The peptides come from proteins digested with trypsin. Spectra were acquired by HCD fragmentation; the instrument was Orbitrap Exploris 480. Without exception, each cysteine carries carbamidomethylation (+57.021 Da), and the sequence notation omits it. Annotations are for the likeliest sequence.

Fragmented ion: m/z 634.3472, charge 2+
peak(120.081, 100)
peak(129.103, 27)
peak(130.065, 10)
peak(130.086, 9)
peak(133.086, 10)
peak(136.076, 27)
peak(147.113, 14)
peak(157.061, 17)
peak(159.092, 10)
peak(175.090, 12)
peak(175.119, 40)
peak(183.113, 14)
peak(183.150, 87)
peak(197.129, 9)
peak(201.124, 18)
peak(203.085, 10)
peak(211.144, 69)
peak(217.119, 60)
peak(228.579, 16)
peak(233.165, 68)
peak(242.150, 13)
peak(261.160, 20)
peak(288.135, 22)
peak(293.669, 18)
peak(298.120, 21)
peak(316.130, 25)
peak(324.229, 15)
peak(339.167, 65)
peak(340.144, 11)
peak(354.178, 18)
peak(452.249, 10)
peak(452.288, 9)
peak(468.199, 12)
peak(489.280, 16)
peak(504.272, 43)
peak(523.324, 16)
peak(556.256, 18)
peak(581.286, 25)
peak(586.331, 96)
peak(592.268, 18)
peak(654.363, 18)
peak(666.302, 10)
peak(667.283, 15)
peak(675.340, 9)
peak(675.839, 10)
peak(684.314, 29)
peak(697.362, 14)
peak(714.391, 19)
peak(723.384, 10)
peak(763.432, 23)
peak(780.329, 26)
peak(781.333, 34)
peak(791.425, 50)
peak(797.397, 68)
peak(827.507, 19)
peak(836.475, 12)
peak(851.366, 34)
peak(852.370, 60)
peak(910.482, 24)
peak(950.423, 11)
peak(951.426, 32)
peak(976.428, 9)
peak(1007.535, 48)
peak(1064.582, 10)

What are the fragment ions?
217.119 -> y2; 354.178 -> y3; 556.256 -> y5; 684.314 -> y6; 797.397 -> y7; 910.482 -> y8; 1007.535 -> y9; 504.272 -> y9^2; 261.160 -> b2; 666.302 -> y6-18; 667.283 -> y6-17; 233.165 -> a2; 324.229 -> int(PLI); 340.144 -> int(AMH); 452.288 -> int(PLIQ); 523.324 -> int(PLIQA); 654.363 -> int(PLIQAM); 120.081 -> imm. F

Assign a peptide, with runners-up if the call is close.
LFPLIQAMHPT (very high)